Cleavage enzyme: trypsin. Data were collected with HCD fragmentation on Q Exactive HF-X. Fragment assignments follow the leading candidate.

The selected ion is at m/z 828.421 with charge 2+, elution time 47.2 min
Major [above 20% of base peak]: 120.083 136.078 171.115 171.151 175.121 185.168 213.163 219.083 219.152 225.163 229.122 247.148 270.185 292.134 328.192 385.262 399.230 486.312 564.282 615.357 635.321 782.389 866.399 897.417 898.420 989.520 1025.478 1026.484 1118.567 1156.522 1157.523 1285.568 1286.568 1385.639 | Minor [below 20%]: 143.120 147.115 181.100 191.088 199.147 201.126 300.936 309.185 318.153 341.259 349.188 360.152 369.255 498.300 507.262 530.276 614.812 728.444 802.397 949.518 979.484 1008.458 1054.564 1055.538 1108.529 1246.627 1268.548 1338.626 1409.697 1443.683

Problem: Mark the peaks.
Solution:
y1 +R 175.121
y3 +PL 385.262
y4 +T 486.312
y5 +E 615.357
y6 +I 728.444
y8 +NM[Oxidation] 989.520
y9 +E 1118.567
y10 +Q 1246.627
y11 +Y 1409.697
b2 +VF 247.148
y9-CH4SO 1054.564
y10-H2O++ 614.812
a2 219.152
imm F 120.083
imm Y 136.078

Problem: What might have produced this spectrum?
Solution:
#1 VFYQENM[Oxidation]IETPLR, probability 99%
Probably mixed in: VAVVEMQDFAGGTSSR (2+, m/z 827.41): b2 171.115, b3 270.185, y3 349.188, b4 369.255, b5 498.300, y5 507.262, y6 564.282, y7 635.321, y8 782.389, y9 897.417, y10 1025.478, y11 1156.522, y12 1285.568